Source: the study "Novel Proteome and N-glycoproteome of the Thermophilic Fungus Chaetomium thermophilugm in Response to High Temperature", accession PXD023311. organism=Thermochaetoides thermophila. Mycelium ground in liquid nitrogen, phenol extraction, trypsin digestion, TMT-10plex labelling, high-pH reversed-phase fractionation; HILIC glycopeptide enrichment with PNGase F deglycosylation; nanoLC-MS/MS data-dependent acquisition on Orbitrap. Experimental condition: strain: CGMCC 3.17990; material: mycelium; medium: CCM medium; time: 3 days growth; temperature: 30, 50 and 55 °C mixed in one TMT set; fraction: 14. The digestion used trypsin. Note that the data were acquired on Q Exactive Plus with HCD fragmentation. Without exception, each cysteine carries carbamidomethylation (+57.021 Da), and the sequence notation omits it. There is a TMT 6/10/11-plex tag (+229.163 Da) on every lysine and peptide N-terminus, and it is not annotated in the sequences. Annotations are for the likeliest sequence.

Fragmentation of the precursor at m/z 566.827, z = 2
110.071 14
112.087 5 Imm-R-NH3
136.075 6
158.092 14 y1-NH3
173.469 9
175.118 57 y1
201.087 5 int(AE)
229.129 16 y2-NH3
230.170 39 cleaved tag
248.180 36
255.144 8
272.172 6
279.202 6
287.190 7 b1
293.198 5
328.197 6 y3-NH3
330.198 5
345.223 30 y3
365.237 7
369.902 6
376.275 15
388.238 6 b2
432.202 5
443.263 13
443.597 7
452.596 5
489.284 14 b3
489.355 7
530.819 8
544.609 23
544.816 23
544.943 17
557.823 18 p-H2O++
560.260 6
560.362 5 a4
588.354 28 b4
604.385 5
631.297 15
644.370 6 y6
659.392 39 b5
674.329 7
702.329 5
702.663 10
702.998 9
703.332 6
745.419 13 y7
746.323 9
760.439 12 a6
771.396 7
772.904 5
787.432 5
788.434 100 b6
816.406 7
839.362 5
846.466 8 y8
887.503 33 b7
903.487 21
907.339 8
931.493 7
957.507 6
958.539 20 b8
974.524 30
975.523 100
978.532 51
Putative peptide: GTTVAEVAR [confident]
Mods: only the fixed ones; Calculated monoisotopic mass: 1131.6451 Da; Organism: Chaetomium thermophilum; Precursor neutral mass: 1131.639 Da